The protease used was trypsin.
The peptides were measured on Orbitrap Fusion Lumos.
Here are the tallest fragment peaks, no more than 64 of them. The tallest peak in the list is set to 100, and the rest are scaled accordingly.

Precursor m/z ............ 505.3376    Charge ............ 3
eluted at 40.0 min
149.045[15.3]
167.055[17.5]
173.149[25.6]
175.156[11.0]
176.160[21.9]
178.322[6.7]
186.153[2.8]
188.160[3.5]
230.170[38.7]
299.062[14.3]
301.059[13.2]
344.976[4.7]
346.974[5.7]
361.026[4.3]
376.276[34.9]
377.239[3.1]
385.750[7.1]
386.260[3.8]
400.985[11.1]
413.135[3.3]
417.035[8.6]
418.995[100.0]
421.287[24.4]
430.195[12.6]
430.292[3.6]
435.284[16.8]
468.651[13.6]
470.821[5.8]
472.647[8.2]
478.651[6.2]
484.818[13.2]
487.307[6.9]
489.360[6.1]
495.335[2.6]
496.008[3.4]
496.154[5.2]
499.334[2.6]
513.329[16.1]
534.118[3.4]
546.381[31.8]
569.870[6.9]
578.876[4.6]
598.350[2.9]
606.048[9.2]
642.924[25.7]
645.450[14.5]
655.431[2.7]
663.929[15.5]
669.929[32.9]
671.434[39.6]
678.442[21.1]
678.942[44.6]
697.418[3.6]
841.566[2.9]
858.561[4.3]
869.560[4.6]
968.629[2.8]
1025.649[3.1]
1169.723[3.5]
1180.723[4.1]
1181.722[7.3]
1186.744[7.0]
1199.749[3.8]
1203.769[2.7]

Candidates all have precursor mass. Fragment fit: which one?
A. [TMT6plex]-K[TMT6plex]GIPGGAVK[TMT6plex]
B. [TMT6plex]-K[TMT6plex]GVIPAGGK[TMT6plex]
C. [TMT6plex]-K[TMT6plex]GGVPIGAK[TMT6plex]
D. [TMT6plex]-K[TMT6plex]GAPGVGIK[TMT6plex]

The answer is D. The matched b and y ions number 5 for A, 2 for B, 2 for C and 11 for D.

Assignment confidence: probable
What each peak is:
- 230.170: tag ion
- 376.276: y1
- 435.284: b5²⁺
- 484.818: b6²⁺
- 489.360: y2
- 499.334: p-H2O³⁺
- 513.329: b7²⁺
- 546.381: y3
- 569.870: b8²⁺
- 645.450: y4
- 841.566: a5
- 869.560: b5
- 968.629: b6
- 1025.649: b7